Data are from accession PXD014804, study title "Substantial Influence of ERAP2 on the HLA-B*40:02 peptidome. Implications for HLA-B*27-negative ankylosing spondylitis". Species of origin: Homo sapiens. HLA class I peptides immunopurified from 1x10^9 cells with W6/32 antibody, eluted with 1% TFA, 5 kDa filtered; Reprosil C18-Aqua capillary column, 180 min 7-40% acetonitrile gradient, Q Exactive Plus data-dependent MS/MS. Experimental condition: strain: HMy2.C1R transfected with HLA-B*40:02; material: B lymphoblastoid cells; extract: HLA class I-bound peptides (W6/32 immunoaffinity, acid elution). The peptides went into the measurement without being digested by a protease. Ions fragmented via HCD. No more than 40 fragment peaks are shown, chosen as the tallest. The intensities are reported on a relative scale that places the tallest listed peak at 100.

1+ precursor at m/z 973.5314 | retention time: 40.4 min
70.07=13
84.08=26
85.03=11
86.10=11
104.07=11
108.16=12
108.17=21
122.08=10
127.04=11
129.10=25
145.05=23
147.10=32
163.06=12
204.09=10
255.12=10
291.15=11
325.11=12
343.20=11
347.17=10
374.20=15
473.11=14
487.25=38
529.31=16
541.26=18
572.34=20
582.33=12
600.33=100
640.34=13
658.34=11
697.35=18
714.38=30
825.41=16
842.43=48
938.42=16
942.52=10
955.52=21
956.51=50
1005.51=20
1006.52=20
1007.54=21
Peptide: KESAAINQI
Match confidence: 99%
PTMs: none
Molecular formula: C41H72N12O15
Precursor error: +0.1 ppm
Explained intensity: 51%
Residues the ladder does not order: K1-A5
Ions assigned: immonium K-NH3 84.08 | immonium L/I 86.10 | int. SAAI 343.20 | y(3) 374.20 | b(5) 487.25 | a(6) 572.34 | b(6)-H2O 582.33 | b(6) 600.33 | b(7)-NH3 697.35 | b(7) 714.38 | b(8)-NH3 825.41 | b(8) 842.43 | precursor-H2O 955.52 | precursor-NH3 956.51